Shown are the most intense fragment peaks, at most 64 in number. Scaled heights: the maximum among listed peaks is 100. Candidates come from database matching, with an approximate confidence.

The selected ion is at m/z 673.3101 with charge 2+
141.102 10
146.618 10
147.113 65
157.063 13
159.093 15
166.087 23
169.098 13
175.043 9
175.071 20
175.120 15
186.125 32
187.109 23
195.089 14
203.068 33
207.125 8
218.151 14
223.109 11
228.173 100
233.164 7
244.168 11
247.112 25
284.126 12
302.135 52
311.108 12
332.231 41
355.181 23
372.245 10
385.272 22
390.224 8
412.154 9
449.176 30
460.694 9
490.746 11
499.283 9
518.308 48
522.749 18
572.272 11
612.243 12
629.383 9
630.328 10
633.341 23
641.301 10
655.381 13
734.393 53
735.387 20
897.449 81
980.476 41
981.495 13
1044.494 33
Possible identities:
#1 SDVM(ox)YTDWK(cam)K (prob. 55%)
#2 SDVM(ox)YTDWKK(cam) (prob. 35%)
From protein: Alpha-1-acid glycoprotein 2 (ORM2, P19652); Location: 171-180; Precursor neutral mass: 1344.606 Da
Matched peaks for the first candidate: y(1) = 147.113; imm(W) = 159.093; a(2) = 175.071; b(2) = 203.068; internal VM(ox) = 247.112; b(3)-H2O = 284.126; b(3) = 302.135; internal M(ox)Y = 311.108; y(2) = 332.231; internal M(ox)YT = 412.154; b(4) = 449.176; y(7)-CH4SO^2 = 490.746; y(3) = 518.308; y(7)^2 = 522.749; y(8)^2 = 572.272; b(5) = 612.243; y(4) = 633.341; y(5) = 734.393; y(6) = 897.449; y(7) = 1044.494

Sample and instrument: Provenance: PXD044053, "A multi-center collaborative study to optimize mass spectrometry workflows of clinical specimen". The biological material was derived from Homo sapiens. The protease used was trypsin. Note that fragmentation was by HCD.